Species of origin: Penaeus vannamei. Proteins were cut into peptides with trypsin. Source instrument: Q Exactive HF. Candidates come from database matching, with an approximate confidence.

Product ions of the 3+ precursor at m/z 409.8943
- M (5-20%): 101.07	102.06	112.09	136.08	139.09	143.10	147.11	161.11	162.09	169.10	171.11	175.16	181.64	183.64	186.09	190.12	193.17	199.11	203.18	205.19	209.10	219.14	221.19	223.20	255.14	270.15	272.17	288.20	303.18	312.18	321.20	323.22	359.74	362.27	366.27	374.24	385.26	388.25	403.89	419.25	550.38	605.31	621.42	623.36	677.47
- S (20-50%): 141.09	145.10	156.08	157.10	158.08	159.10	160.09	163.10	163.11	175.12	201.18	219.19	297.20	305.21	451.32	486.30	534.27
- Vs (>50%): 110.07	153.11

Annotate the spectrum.
110.07 imm H
534.27 b2
486.30 y4
175.12 y1
272.17 y2
312.18 y5++
303.18 y5-H2O++
255.14 y2-NH3
623.36 y5
385.26 y3
403.89 precursor-H2O+++
112.09 imm R-NH3

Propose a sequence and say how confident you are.
(itraq8)-NDAHTLPR (99%)